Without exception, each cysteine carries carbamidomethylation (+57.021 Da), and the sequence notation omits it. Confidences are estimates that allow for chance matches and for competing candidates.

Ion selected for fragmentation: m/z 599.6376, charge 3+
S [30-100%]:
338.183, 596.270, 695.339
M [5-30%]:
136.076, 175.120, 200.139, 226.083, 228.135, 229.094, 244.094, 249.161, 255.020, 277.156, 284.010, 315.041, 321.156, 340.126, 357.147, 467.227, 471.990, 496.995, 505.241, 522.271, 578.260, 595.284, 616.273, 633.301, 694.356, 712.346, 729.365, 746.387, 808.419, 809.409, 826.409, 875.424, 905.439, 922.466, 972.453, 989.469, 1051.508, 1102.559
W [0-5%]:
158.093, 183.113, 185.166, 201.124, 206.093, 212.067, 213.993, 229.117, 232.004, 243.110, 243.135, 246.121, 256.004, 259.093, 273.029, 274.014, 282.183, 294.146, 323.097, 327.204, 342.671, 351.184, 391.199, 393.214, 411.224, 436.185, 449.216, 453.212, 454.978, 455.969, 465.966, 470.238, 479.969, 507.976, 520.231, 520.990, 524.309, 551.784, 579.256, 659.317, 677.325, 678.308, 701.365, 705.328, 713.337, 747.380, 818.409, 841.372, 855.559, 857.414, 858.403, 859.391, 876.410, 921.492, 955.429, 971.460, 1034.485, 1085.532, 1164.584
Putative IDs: {"YINNQLENLVQ(+0.98)EYR": 0.99}
Molecular formula: C79H121N21O27
Monoisotopic mass: 1795.8741 Da
Intensity explained: 74%
Residues whose order the peaks leave open: Y1-I2
Peaks accounted for: y4+ at 596.270, y5+ at 695.339, y2+ at 338.183, Y immonium at 136.076, y7+ at 922.466, a2+ at 249.161, y3+ at 467.227, b5+ at 633.301, y1+ at 175.120, y6+ at 808.419, b5-NH3+ at 616.273, b8+ at 989.469, y4-H2O+ at 578.260, y2-NH3+ at 321.156, b6-NH3+ at 729.365, internal EN at 244.094, b6+ at 746.387, b8-NH3+ at 972.453, y8+ at 1051.508, internal EN-H2O at 226.083, b2+ at 277.156, internal IN-CO at 200.139, b4+ at 505.241, b9+ at 1102.559, y7-NH3+ at 905.439, internal NN at 229.094, b7+ at 875.424, internal IN at 228.135, b3+ at 391.199, internal INNQ at 470.238, y1-NH3+ at 158.093, b7-NH3+ at 858.403, internal LE at 243.135, y3-H2O+ at 449.216, y9+ at 1164.584, internal VQ(+0.98)-CO at 201.124, b9-NH3+ at 1085.532, internal VQ(+0.98) at 229.117, internal NQ at 243.110, y8-NH3+ at 1034.485, y5-NH3+ at 678.308, y5-H2O+ at 677.325, b8-H2O+ at 971.460, internal Q(+0.98)E at 259.093, internal NLV at 327.204, b7-H2O+ at 857.414

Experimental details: Sample source (organism): Homo sapiens. For digestion, trypsin was used. Fragmentation by HCD.